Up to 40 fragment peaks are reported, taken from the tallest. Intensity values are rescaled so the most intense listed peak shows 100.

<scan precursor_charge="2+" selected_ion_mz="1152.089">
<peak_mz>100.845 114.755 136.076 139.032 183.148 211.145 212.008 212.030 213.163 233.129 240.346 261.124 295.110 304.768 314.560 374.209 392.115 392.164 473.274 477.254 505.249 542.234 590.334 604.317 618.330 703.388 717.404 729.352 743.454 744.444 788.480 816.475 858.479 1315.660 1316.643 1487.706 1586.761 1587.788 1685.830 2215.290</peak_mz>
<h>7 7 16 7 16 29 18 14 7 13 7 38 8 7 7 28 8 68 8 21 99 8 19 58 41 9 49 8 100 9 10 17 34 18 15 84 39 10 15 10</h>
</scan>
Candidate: IPYMLVVGDQEAEN(+0.98)GAVNVRK
Conf.: firm
Explained intensity: 86%
Cleavages seen: 10 of 20
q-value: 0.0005
Taxon: Bacillus subtilis
Precursor neutral mass: 2302.163 Da
Labelled peaks: y7 743.454; y8 +N(+0.98) 858.479; y12 1315.660; y14 +GD 1487.706; y15 +V 1586.761; y16 +V 1685.830; b2 +IP 211.145; b3 +Y 374.209; b4 +M 505.249; b5 +L 618.330; b6 +V 717.404; b7 +V 816.475; b12 1316.643; a2 183.148; a4 477.254; a5 590.334; a7 788.480; internal PY-28 233.129; internal PY 261.124; internal YM 295.110; internal PYM 392.164; internal PYMLV 604.317; internal PYMLVV 703.388; immonium Y 136.076

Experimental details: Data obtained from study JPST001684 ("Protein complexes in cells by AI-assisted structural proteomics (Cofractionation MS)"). Organism: Bacillus subtilis subsp. subtilis str. 168. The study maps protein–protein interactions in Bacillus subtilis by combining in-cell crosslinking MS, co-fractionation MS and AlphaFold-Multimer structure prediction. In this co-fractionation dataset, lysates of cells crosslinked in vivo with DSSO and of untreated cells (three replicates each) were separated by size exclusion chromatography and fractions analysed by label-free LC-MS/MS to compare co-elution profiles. Experimental condition: strain: 168. Digest: trypsin. MS/MS acquired on Q Exactive.